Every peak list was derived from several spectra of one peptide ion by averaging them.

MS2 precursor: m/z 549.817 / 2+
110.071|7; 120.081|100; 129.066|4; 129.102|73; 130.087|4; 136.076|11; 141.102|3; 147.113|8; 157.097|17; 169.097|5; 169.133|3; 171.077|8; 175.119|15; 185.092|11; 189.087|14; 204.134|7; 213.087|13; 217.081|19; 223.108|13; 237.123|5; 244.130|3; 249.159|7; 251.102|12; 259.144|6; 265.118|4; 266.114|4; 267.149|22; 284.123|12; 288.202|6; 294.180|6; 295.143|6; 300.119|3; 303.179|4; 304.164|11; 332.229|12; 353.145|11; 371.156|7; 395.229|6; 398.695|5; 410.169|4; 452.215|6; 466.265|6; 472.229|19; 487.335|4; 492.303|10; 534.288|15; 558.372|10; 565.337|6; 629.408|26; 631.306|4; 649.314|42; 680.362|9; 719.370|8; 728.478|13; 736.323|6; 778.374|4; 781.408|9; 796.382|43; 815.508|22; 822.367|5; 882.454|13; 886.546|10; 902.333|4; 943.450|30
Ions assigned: 175.119 y1 +R; 487.335 y4 +AIK; 558.372 y5 +A; 629.408 y6 +A; 728.478 y7 +V; 815.508 y8 +S; 886.546 y9 +A; 492.303 y10(2+) +P; 213.087 b2 +DP; 284.123 b3 +A; 371.156 b4 +S; 266.114 b3-H2O; 353.145 b4-H2O; 452.215 b5-H2O; 185.092 a2
Best hit: DPASVAAAIKR
Probability: 99%
Other possibilities: nothing close
PTMs: none
Theoretical neutral mass: 1097.6193 Da
Order not shown by the fragments: A8-K10

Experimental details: The sample is from Escherichia coli. Fragmentation by HCD.